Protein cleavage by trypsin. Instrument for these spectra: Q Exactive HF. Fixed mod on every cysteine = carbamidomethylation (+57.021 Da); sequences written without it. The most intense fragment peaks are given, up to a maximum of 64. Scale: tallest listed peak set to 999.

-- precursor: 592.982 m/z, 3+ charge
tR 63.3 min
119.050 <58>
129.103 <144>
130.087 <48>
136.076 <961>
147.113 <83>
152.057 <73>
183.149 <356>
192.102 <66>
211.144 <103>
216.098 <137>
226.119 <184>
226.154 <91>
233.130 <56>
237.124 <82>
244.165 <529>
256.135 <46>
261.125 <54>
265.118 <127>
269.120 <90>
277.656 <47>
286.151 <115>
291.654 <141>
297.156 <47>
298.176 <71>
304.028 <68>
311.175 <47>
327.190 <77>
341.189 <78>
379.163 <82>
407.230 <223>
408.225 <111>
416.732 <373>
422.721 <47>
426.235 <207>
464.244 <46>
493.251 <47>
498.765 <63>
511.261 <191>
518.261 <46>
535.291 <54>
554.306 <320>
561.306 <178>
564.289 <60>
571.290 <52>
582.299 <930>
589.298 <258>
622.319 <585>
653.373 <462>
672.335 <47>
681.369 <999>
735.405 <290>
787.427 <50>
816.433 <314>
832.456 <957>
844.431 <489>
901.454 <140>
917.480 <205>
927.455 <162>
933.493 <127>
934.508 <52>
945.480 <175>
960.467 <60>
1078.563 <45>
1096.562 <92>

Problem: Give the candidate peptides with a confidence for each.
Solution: ERPQAVYTPISQYPK
ID confidence: secure
Other candidates: none in contention

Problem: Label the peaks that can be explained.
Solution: 681.369 (b6), 136.076 (Imm-Y), 832.456 (y7), 582.299 (b5), 622.319 (y5), 244.165 (y2), 844.431 (b7), 653.373 (a6), 416.732 (y7++), 183.149 (internal PI-CO), 554.306 (a5), 816.433 (a7), 735.405 (y6), 589.298 (internal PISQY), 407.230 (y3), 426.235 (internal PISQ), 917.480 (a8), 511.261 (b4), 226.119 (internal PQ), 945.480 (b8), 129.103 (y1-H2O), 291.654 (b5++), 216.098 (internal SQ), 265.118 (internal YT), 933.493 (y8), 286.151 (b2), 211.144 (internal PI), 1096.562 (y9), 226.154 (y2-H2O), 269.120 (b2-NH3), 147.113 (y1), 379.163 (internal SQY), 237.124 (internal YT-CO), 341.189 (b6++), 298.176 (internal PIS), 564.289 (b5-H2O), 233.130 (internal YP-CO), 535.291 (y4), 261.125 (internal YP), 130.087 (y1-NH3), 493.251 (b4-H2O), 297.156 (internal PQA), 422.721 (b7++), 518.261 (y4-NH3), 256.135 (b4++), 1078.563 (y9-H2O)

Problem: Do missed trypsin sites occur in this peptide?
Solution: Count: 0.

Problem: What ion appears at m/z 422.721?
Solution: The identity of the m/z 422.721 peak is b7++: the first 7 residues (ERPQAVY), charge 2+.

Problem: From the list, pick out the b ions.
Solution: b2, b4, b5, b6, b7 and b8.